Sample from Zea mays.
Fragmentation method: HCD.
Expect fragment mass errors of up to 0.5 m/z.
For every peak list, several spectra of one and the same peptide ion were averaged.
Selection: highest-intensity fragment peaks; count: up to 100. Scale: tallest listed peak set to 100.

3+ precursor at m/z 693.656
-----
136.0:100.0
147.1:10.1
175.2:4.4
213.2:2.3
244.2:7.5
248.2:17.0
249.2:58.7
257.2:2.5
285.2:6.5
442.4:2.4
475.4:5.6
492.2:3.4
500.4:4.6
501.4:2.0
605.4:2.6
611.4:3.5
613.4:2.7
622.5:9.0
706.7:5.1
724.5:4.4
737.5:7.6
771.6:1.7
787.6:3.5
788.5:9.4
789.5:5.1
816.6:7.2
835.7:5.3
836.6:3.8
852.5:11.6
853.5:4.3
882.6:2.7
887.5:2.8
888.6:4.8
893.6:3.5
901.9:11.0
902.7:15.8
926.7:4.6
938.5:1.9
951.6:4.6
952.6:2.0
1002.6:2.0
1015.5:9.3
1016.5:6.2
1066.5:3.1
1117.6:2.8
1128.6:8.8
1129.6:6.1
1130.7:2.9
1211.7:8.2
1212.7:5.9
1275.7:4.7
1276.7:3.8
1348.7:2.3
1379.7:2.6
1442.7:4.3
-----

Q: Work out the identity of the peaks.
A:
147.1 → y1
248.2 → y2
475.4 → y4
622.5 → y5
737.5 → y6
852.5 → y7
1015.5 → y8
1128.6 → y9
1275.7 → y10
901.9 → y14++
951.6 → b7
249.2 → a2
136.0 → Imm-Y
853.5 → y7 isotope
952.6 → b7 isotope
1016.5 → y8 isotope
1129.6 → y9 isotope
1276.7 → y10 isotope

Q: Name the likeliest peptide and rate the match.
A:
#1 YIDQFHM[Oxidation]LYDDFNITK - 99%

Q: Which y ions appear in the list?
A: y1, y2, y4, y5, y6, y7, y8, y9, y10 and y14.

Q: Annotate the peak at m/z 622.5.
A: Ion: y5. m/z: 622.5. Corresponds to the last 5 residues (FNITK), charge 1+.

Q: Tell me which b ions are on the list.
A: b7.

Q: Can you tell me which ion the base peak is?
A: The identity of the m/z 136.0 peak is Imm-Y: the immonium ion of tyrosine.